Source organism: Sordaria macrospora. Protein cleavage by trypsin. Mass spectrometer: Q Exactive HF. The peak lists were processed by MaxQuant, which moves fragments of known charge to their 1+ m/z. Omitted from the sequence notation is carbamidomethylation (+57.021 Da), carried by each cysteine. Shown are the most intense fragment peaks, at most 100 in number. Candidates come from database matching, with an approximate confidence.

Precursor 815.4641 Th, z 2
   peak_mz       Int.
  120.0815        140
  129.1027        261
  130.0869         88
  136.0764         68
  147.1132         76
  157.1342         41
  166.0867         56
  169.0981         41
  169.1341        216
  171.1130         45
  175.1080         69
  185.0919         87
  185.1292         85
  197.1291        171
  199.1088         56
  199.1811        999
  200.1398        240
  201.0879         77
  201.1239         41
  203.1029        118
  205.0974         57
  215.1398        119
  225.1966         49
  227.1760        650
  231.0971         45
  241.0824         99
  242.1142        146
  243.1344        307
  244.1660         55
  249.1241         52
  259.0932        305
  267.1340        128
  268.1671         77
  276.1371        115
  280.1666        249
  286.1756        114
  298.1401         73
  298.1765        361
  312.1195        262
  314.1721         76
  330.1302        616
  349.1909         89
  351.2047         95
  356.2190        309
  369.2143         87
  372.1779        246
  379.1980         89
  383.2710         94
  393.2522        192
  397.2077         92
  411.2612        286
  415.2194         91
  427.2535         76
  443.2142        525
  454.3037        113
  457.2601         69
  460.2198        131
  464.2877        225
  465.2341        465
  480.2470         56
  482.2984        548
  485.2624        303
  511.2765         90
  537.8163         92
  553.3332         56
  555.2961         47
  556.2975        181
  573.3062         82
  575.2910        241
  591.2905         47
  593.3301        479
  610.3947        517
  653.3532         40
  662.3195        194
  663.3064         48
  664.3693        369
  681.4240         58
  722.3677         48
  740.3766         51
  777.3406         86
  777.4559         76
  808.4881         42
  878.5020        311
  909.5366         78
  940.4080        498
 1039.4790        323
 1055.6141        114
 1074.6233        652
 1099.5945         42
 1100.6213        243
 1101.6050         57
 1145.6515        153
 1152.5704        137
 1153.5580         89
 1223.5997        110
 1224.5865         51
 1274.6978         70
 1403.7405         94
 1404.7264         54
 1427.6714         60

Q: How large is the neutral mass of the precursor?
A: 1628.914 Da [(m/z − 1.00728) × 2].

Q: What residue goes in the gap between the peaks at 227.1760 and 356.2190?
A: The interval measures 129.0430 and matches glutamate (E), residue mass 129.0426.

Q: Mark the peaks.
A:
166.09  y1 +F
267.13  y2 +T
465.23  y4 +PT
593.33  y5 +K
664.37  y6 +A
777.46  y7 +I
878.50  y8 +T
1074.62  y10 +PV
537.82  y10++
1145.65  y11 +A
1274.70  y12 +E
1403.74  y13 +E
227.18  b2 +II
356.22  b3 +E
485.26  b4 +E
556.30  b5 +A
653.35  b6 +P
249.12  y2-H2O
199.18  a2
268.17  internal-APV
280.17  internal-PVT-H2O
286.18  internal-TIA
298.14  internal-EAP
298.18  internal-PVT
312.12  internal-EEA-H2O
330.13  internal-EEA
369.21  internal-APVT
372.18  internal-IEE
397.21  internal-EAPV
411.26  internal-PVTI
443.21  internal-IEEA
482.30  internal-PVTIA
610.39  internal-PVTIAK
120.08  imm. F

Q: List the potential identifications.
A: IIEEAPVTIAKPTTF (0.90)

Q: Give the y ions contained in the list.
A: y1, y2, y4, y5, y6, y7, y8, y10, y11, y12 and y13.

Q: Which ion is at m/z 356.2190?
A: What appears at m/z 356.2190 is b3, namely the first 3 residues (IIE), charge 1+.